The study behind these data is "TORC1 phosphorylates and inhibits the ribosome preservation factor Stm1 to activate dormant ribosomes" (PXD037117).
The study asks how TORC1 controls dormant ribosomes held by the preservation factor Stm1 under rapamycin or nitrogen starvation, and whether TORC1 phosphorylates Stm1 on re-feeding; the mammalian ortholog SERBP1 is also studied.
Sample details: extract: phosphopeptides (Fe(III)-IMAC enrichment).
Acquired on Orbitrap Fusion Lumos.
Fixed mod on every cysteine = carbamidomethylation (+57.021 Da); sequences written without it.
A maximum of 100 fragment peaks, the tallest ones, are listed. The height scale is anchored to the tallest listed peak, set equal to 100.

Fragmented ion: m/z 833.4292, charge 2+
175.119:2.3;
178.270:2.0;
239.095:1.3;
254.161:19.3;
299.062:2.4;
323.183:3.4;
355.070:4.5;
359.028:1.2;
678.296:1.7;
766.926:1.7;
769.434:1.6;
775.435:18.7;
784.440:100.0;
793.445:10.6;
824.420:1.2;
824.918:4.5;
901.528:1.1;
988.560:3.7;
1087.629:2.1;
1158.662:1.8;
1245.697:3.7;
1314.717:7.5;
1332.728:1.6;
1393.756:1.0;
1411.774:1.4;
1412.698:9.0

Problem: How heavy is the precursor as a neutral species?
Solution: 1664.844 Da, which is the difference m/z − 1.00728 multiplied by 2.

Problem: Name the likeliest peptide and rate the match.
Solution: RPS(+79.97)SAVSLNMALLAR (95%)

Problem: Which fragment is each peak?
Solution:
m/z 175.119: y1+
m/z 901.528: y8+
m/z 988.560: y9+
m/z 1087.629: y10+
m/z 1158.662: y11+
m/z 1245.697: y12+
m/z 1412.698: y13+
m/z 254.161: b2+
m/z 678.296: b6+
m/z 1314.717: y13-H3PO4+
m/z 1411.774: y14-H3PO4+
m/z 323.183: b3-H3PO4+
m/z 1393.756: b14-H3PO4+
m/z 784.440: parent-H3PO4++
m/z 824.420: parent-H2O++
m/z 824.918: parent-NH3++